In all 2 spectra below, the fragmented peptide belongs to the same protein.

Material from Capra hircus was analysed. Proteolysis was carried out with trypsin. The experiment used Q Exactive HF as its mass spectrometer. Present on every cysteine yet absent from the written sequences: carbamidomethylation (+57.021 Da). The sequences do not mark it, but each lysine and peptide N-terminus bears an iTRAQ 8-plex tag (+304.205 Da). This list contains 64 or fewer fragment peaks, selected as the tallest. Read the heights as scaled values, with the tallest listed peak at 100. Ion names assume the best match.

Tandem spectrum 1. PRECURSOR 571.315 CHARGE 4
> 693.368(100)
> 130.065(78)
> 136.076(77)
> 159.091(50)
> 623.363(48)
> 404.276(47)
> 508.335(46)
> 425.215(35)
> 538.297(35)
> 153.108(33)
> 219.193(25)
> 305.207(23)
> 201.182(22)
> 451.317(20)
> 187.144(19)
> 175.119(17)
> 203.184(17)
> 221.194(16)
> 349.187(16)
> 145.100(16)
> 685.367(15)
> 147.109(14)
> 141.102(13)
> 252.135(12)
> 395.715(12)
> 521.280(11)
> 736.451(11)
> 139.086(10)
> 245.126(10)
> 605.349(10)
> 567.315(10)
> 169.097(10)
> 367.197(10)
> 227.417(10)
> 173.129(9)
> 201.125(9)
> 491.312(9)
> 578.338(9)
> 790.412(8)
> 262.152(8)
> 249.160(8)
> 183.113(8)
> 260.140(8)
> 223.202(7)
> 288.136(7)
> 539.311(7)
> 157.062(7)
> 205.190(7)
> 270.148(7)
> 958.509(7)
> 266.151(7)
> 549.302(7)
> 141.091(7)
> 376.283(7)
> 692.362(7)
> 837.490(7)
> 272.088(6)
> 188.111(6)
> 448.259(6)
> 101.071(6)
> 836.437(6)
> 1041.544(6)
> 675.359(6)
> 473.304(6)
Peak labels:
451.317,y1
508.335,y2
623.363,y3
736.451,y4
837.490,y5
404.276,b1
491.312,b2
578.338,b3
693.368,b4
790.412,b5
958.509,b7
605.349,y3-H2O
473.304,b2-H2O
675.359,b4-H2O
1041.544,b8-H2O
376.283,a1
266.151,PPA internal
367.197,PPAT internal
159.091,imm. W
ID: VSSDPPATVTWTLN[Deamidated]GK 0.99

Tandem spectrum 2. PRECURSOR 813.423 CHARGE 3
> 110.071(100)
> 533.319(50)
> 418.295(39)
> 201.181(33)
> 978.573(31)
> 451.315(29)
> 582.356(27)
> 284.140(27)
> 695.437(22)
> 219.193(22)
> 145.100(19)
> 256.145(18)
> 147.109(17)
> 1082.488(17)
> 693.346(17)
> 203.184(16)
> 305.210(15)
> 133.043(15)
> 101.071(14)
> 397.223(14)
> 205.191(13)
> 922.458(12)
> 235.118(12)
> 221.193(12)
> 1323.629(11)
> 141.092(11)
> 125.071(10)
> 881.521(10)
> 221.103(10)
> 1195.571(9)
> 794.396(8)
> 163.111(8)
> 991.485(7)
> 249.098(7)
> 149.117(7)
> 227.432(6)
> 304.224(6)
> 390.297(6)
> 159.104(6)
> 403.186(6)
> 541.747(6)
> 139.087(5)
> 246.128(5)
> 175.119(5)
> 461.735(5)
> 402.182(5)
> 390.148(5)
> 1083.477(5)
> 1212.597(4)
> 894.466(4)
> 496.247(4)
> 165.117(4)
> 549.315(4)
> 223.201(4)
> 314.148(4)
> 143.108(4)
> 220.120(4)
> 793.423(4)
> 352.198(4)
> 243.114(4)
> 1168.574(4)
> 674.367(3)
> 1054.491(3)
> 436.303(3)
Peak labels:
451.315,y1
582.356,y2
695.437,y3
881.521,y4
978.573,y5
418.295,b1
533.319,b2
693.346,b3
794.396,b4
922.458,b5
1082.488,b6
1195.571,b7
1323.629,b8
390.297,a1
894.466,a5
1054.491,a6
235.118,HP internal
256.145,PW-CO internal
284.140,PW internal
397.223,PWL internal
101.071,imm. Q
110.071,imm. H
133.043,imm. C(cam)
305.210,intact tag
ID: LN[Deamidated]CTQCLQHPWLMK 0.99

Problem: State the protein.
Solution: Myosin light chain kinase, smooth muscle (MYLK, A0A452ET89).